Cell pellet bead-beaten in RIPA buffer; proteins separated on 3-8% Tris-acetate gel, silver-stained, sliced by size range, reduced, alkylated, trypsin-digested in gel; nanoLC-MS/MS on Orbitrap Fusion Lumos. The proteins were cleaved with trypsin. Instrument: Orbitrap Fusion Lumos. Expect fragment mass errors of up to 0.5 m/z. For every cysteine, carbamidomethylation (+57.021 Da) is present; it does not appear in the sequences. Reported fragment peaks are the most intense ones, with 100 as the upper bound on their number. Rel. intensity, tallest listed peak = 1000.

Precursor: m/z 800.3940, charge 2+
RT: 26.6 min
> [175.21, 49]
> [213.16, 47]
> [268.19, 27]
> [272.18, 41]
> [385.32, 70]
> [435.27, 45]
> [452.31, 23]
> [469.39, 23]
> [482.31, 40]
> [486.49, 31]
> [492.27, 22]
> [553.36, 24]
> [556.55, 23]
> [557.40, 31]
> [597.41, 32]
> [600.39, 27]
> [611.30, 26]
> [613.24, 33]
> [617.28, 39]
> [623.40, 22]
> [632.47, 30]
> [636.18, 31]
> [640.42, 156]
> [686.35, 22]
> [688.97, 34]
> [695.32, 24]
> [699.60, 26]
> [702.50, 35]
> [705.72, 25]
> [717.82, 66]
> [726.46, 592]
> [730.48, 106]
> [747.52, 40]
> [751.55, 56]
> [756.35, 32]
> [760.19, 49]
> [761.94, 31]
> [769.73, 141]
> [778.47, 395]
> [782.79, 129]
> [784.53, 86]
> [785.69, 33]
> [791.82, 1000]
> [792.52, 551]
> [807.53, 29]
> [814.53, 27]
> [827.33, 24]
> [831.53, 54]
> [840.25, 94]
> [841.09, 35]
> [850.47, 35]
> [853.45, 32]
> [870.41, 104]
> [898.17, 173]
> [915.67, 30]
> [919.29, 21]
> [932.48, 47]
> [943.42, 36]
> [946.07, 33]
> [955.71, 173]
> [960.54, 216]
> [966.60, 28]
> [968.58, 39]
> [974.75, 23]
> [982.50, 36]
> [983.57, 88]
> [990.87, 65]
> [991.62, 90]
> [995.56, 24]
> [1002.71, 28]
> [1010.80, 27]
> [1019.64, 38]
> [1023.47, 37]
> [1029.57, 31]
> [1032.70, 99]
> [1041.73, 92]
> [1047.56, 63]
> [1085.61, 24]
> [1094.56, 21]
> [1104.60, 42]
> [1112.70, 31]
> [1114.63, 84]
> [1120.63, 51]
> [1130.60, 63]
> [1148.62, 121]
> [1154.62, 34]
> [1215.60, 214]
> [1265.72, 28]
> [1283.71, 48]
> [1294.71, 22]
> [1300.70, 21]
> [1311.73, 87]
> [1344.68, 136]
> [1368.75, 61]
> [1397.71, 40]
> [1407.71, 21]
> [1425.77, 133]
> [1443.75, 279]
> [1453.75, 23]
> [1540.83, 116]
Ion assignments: 175.21: y1 +R, 452.31: y4 +YGG, 553.36: y5 +T, 640.42: y6 +S, 870.41: y8 +TE, 983.57: y9 +I, 492.27: y9^2, 1114.63: y10 +M, 1215.60: y11 +T, 1344.68: y12 +E, 1443.75: y13 +V, 385.32: b3 +RVE, 486.49: b4 +T, 730.48: b6 +MI, 831.53: b7 +T, 960.54: b8 +E, 1047.56: b9 +S, 1148.62: b10 +T, 1311.73: b11 +Y, 1368.75: b12 +G, 1425.77: b13 +G, 272.18: y3-17, 435.27: y4-17, 623.40: y6-17, 853.45: y8-17, 966.60: y9-17, 469.39: b4-17, 600.39: b5-17, 814.53: b7-17, 1029.57: b9-18, 1130.60: b10-18, 1294.71: b11-17, 1407.71: b13-18, 702.50: a6, 1019.64: a9, 1120.63: a10, 1283.71: a11, 1397.71: a13, 791.82: parent-18^2
Assignment: RVETMITESTYGGR (prob. 99%)
Monoisotopic mass: 1598.7723 Da; Precursor error: +0.7 ppm; Explained intensity: 46%; Cleavages seen: 13 of 13; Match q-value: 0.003; Cleavage: one end was not made by the enzyme; Residues the ladder does not order: none